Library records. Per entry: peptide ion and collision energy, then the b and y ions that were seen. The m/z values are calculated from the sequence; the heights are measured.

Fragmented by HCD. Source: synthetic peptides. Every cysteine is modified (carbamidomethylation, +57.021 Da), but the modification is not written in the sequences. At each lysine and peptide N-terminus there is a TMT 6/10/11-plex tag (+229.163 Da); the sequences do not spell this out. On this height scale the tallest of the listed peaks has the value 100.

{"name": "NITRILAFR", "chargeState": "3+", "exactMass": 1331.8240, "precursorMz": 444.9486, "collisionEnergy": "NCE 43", "ions": [[175.119,71,"y1"],[322.187,12,"y2"],[344.213,100,"b1"],[357.727,39,"b4++"],[388.250,1,"y6++"],[393.224,31,"y3"],[414.269,10,"b5++"],[438.774,3,"y7++"],[457.297,46,"b2"],[470.811,10,"b6++"],[495.316,2,"y8++"],[506.309,38,"y4"],[558.345,17,"b3"],[619.393,27,"y5"],[827.530,4,"b5"],[940.614,1,"b6"]]}

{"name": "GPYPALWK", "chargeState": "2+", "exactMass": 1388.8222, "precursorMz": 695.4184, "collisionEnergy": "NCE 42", "ions": [[287.192,98,"b1"],[376.276,100,"y1"],[384.244,23,"b2"],[422.268,3,"y5++"],[547.308,93,"b3"],[562.355,94,"y2"],[644.361,10,"b4"],[675.439,43,"y3"],[715.398,65,"b5"],[746.476,15,"y4"],[828.482,31,"b6"],[843.529,81,"y5"],[1006.592,6,"y6"],[1014.561,7,"b7"],[1103.645,8,"y7"]]}

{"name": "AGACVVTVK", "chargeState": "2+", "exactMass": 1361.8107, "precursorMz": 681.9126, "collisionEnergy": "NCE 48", "ions": [[301.207,36,"b1"],[358.229,44,"b2"],[376.276,54,"y1"],[429.266,45,"b3"],[475.344,20,"y2"],[576.392,26,"y3"],[589.297,100,"b4"],[675.460,14,"y4"],[688.365,42,"b5"],[774.529,3,"y5"],[787.433,23,"b6"],[888.481,12,"b7"],[1062.618,2,"y8"]]}

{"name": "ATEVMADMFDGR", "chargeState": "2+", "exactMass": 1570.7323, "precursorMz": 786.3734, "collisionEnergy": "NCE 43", "ions": [[175.119,15,"y1"],[232.140,100,"y2"],[301.207,19,"b1"],[347.167,4,"y3"],[402.255,11,"b2"],[494.236,2,"y4"],[531.298,35,"b3"],[625.276,27,"y5"],[630.366,25,"b4"],[740.303,2,"y6"],[761.406,9,"b5"],[811.340,2,"y7"],[832.444,3,"b6"],[942.381,2,"y8"],[947.471,15,"b7"],[1041.449,2,"y9"],[1078.511,1,"b8"],[1271.539,2,"y11"]]}

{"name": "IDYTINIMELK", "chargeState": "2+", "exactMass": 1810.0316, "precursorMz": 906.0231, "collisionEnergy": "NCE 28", "ions": [[343.254,30,"b1"],[376.276,50,"y1"],[458.281,100,"b2"],[489.360,40,"y2"],[618.402,20,"y3"],[621.345,20,"b3"],[722.392,20,"b4"],[749.443,40,"y4"],[835.476,30,"b5"],[862.527,10,"y5"],[949.519,30,"b6"],[976.570,40,"y6"],[1062.603,30,"b7"],[1089.654,20,"y7"],[1190.702,30,"y8"],[1193.644,20,"b8"],[1322.686,40,"b9"],[1353.765,60,"y9"],[1435.770,20,"b10"],[1468.792,50,"y10"]]}

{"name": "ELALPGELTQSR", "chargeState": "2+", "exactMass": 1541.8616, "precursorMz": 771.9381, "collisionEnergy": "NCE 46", "ions": [[175.119,31,"y1"],[262.151,9,"y2"],[359.213,100,"b1"],[390.210,6,"y3"],[472.297,78,"b2"],[491.257,6,"y4"],[543.334,94,"b3"],[604.341,13,"y5"],[656.418,41,"b4"],[733.384,2,"y6"],[790.405,4,"y7"],[810.492,6,"b6"],[887.458,19,"y8"],[939.535,6,"b7"],[1000.542,3,"y9"],[1071.579,4,"y10"],[1184.663,4,"y11"]]}

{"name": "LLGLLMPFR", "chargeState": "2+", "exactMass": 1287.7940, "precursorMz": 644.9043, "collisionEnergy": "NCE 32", "ions": [[175.119,69,"y1"],[322.187,2,"y2"],[343.254,83,"b1"],[419.240,27,"y3"],[456.338,49,"b2"],[513.360,20,"b3"],[550.281,15,"y4"],[626.444,51,"b4"],[663.365,20,"y5"],[739.528,100,"b5"],[776.449,10,"y6"],[833.470,68,"y7"],[870.568,100,"b6"],[946.554,85,"y8"],[967.621,2,"b7"],[1114.690,19,"b8"]]}